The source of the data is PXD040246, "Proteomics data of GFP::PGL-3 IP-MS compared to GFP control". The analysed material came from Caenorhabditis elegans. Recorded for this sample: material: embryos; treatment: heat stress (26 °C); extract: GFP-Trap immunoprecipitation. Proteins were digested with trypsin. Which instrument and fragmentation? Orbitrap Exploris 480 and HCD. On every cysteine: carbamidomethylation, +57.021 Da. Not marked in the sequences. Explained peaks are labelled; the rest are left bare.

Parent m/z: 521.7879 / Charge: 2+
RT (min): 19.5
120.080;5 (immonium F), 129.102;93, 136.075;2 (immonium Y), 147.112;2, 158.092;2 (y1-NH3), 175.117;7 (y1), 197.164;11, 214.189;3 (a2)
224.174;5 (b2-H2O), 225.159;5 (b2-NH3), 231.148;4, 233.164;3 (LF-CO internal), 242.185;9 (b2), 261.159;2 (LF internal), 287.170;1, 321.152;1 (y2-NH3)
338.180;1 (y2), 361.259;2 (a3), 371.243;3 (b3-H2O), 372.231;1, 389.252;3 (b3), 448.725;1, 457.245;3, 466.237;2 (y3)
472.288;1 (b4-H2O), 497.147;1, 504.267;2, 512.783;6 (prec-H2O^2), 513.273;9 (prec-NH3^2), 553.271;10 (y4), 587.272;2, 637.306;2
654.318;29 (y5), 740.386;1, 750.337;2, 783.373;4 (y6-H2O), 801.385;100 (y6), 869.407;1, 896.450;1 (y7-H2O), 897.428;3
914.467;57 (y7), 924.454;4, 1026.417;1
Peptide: KLFTSQYR 0.99
Modifications: none | Precursor mass error: +0.5 ppm | Matched intensity: 67% | Backbone bonds with an ion: 7 of 7 | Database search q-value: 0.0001 | Protein's organism: Caenorhabditis elegans | Precursor neutral mass: 1041.561 Da | Residues whose order the peaks leave open: none